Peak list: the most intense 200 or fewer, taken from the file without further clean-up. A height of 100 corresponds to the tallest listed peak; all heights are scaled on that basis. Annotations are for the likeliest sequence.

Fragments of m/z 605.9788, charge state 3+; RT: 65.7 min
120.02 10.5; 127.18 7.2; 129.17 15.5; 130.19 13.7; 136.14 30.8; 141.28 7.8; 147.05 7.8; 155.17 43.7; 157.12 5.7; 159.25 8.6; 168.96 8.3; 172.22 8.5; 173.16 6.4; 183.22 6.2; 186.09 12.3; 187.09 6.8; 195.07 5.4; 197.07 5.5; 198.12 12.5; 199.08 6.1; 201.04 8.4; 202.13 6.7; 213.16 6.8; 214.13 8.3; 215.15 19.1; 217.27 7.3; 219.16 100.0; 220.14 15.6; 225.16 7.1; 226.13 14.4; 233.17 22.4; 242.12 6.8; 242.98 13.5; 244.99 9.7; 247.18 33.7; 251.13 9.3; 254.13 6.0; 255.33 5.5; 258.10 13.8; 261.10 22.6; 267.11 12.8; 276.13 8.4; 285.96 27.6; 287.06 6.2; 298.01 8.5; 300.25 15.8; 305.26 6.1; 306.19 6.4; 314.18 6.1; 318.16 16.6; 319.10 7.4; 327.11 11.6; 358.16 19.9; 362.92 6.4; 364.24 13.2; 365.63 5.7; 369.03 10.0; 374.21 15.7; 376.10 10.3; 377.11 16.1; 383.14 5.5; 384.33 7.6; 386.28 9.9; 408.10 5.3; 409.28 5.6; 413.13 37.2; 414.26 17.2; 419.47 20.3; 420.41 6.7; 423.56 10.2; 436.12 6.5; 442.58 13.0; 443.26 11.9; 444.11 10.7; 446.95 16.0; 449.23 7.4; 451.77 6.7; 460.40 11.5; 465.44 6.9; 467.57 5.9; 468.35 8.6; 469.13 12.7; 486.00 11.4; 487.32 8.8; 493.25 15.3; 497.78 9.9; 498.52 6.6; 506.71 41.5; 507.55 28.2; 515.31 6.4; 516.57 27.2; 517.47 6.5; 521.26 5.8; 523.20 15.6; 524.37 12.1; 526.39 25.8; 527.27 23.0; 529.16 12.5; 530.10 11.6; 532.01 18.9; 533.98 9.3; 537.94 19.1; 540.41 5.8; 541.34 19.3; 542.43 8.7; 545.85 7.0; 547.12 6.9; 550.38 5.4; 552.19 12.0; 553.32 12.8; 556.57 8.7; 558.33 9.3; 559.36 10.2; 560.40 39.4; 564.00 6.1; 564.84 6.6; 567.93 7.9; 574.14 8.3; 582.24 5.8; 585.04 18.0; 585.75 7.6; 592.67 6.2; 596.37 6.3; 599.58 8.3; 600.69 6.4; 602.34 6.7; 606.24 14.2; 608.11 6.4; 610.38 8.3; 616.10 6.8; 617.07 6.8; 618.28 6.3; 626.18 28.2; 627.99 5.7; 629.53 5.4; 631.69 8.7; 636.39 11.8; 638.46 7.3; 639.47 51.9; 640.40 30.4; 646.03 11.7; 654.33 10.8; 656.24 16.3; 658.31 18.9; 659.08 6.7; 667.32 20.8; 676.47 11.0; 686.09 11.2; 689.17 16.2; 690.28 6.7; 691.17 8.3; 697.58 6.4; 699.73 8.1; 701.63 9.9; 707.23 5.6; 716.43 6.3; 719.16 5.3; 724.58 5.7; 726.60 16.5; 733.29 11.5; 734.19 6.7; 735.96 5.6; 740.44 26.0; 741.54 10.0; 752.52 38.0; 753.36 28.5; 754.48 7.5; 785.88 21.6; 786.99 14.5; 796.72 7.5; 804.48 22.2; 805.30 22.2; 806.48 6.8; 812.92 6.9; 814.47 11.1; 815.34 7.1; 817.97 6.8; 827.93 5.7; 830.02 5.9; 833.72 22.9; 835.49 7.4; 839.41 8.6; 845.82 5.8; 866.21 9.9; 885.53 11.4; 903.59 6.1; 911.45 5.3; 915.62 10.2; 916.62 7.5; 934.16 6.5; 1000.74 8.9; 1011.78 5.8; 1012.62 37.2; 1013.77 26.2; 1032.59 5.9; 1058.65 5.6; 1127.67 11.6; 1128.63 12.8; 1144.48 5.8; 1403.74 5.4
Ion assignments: 129.17 is y1-H2O, 136.14 is Imm-Y, 219.16 is a2, 247.18 is b2, 276.13 is y2, 318.16 is b3, 413.13 is y3, 506.71 is y8²⁺, 526.39 is y4, 560.40 is b5, 639.47 is y5, 646.03 is b11²⁺, 752.52 is y6, 804.48 is b7, 915.62 is y7, 916.62 is y7 isotope, 1012.62 is y8, 1013.77 is y8 isotope, 1127.67 is y9, 1403.74 is b12
Sequence: M(ox)VAELEDPYILIHEK
Estimated confidence: 99%
Precursor error: +1.2 ppm; Bonds covered: 11 of 14; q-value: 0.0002; Neutral mass: 1814.915 Da

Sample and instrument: Origin (species): Methylorubrum extorquens PA1. Experimental condition: strain: PA1; material: bacterial cells. Proteins were cut into peptides with trypsin. Run on Orbitrap Fusion, fragmented with HCD. Fragments were measured at unit resolution, so match them within 0.5 m/z.